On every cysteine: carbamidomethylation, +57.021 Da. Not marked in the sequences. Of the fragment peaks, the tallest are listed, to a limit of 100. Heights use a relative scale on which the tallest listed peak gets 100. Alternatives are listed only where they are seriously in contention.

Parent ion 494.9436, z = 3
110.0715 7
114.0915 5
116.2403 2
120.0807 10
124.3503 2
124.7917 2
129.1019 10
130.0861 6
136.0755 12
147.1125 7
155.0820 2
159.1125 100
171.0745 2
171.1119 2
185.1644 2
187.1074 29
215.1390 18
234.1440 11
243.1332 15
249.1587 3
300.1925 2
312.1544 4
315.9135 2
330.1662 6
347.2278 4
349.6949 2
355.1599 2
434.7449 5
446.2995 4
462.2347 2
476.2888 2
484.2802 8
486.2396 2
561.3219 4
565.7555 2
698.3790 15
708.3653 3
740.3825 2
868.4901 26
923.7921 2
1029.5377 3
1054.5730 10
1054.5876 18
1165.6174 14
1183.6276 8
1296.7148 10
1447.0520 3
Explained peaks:
147.11 y_1
234.14 y_2
347.23 y_3
446.30 y_4
561.32 y_5
698.38 y_6
349.69 y_6++
868.49 y_8
434.74 y_8++
484.28 y_9++
1054.59 y_10
1183.63 y_11
1296.71 y_12
187.11 b_2
300.19 b_3
129.10 y_1-H2O
130.09 y_1-NH3
215.14 y_4-NH3++
1165.62 y_11-H2O
159.11 a_2
171.11 internal GI
243.13 internal LE
312.15 internal LES-H2O
330.17 internal LES
110.07 Imm-H
Candidate: SVLESVGIHDVLSK
ID confidence: secure
Other candidates: none in contention
Calculated monoisotopic mass: 1481.8090 Da | Precursor error: +0.0 ppm | Matched intensity: 81% | Protein: Small ribosomal subunit protein uS5 (rpsE, A0A1J7BX65) | Residues: 119-132 | Observed mass: 1481.809 Da | Order not shown by the fragments: S1-V2, G7-I8

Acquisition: Organism of origin: Flavobacterium johnsoniae. The sample: strain: CJ1827 (streptomycin-resistant derivative of ATCC 17061); material: cell lysate; medium: Casitone Yeast Extract (CYE); extract: anti-GFP co-immunoprecipitation after DSSO cross-linking. Proteins were proteolysed with trypsin. Note that the instrument was Q Exactive Plus. These are deconvoluted peaks, so an ion of higher charge, the precursor included, can appear at its 1+ m/z.